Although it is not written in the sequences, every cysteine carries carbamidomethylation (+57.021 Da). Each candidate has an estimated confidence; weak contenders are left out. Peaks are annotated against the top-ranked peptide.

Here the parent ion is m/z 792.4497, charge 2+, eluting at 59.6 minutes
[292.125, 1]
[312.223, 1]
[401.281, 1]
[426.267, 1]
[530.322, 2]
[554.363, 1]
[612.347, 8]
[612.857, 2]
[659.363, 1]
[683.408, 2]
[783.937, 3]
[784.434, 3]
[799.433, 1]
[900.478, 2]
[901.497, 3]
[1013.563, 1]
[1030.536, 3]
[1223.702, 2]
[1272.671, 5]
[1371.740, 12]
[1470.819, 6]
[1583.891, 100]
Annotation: 401.281 = y3; 530.322 = y4; 659.363 = y5; 901.497 = y7; 1030.536 = y8; 1272.671 = y10; 1371.740 = y11; 1470.819 = y12; 312.223 = b3; 426.267 = b4; 554.363 = b5; 683.408 = b6; 783.937 = precursor-NH3^2; 1583.891 = precursor; 784.434 = precursor-NH3^2 M+1
Ranking:
  IVVNKEEIEELLR	0.99
Modifications: none | Formula: C70H122N18O23 | Calculated mass: 1582.8930 Da | Mass error: -5.2 ppm | Matched intensity: 90% | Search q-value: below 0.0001 | Precursor neutral mass: 1582.885 Da | Residues whose order the peaks leave open: E7-I8, L11-R13

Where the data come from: The protease used was trypsin.